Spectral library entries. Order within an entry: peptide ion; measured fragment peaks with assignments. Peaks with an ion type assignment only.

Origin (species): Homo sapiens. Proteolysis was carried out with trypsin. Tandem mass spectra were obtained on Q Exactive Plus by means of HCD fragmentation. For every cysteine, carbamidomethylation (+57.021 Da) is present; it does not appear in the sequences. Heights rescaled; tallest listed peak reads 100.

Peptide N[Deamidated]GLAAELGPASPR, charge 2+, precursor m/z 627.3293
102.055  13 imm E / 115.087  5 AA-CO internal / 143.081  10 AA internal
143.118  5 GL-CO internal / 145.061  7 a2 / 155.081  3 GP internal
171.113  5 GL internal / 173.056  7 b2 / 175.119  23 y1
185.092  3 SP internal / 185.128  6 LA internal / 201.087  6 AE internal
215.139  9 EL-CO internal / 242.151  6 GLA internal / 243.134  6 EL internal
255.144  9 y2-NH3 / 256.164  5 LAA internal / 258.145  24 a3
272.124  7 AAE internal / 272.171  20 y2 / 286.139  32 b3
300.157  4 ELG internal / 314.171  5 AEL internal / 329.182  25 a4
339.165  7 b4-H2O / 357.178  21 b4 / 359.204  7 y3
385.207  4 LAAE internal / 400.218  11 a5 / 428.212  10 b5
527.294  45 y5 / 529.261  4 a6 / 539.245  5 b6-H2O
557.256  8 b6 / 567.288  7 y6-NH3 / 584.314  100 y6
697.399  67 y7 / 808.425  5 y8-H2O / 809.413  3 y8-NH3
826.441  58 y8 / 879.468  3 y9-H2O / 897.477  73 y9
968.513  44 y10
Posterior probability: 99%